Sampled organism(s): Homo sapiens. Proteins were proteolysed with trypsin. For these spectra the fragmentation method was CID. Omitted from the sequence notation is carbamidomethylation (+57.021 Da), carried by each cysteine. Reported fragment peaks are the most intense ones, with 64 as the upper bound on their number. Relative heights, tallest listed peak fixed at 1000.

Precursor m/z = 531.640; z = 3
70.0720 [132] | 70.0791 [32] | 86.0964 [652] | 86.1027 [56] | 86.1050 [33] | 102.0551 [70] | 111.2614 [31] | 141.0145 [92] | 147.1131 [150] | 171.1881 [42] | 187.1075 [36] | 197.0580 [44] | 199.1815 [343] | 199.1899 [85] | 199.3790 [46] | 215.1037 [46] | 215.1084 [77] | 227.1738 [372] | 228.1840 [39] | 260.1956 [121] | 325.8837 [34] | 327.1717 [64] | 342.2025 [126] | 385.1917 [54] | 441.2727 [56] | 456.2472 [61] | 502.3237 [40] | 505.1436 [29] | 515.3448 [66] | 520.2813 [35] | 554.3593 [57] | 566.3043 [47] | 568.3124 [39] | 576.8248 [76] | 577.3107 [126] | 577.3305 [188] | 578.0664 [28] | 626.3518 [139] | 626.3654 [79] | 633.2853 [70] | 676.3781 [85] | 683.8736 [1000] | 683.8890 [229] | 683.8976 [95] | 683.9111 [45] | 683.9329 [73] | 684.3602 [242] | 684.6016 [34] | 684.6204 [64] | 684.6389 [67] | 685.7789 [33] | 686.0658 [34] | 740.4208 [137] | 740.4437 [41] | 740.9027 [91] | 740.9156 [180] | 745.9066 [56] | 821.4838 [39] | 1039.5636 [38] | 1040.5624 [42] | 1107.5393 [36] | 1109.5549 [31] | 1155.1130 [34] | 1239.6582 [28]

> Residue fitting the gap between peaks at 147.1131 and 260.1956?
The gap comes to 113.0825. The residue that fits is leucine or isoleucine (L/I), residue mass 113.0841.

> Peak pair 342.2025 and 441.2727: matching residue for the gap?
Gap of 99.0702 observed, consistent with residue mass 99.0684 for valine (V).

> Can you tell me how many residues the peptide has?
It contains 13 residues.

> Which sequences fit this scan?
LIDVISMYRELLK
Probability correct: 0.99

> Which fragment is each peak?
683.87 -> y11 2+; 86.10 -> imm(L/I); 227.17 -> b2; 199.18 -> a2; 740.92 -> y12 2+ M+1; 147.11 -> y1; 740.42 -> y12 2+; 342.20 -> b3; 260.20 -> y2; 626.37 -> y10 2+; 576.82 -> y9 2+; 102.06 -> imm(E); 554.36 -> b5; 441.27 -> b4; 215.10 -> int. DV; 1040.56 -> y8 M+1; 502.32 -> y4; 821.48 -> y6; 568.31 -> y9-NH3 2+; 1039.56 -> y8; 187.11 -> int. DV-CO; 520.28 -> y8 2+

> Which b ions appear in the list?
b2, b3, b4 and b5.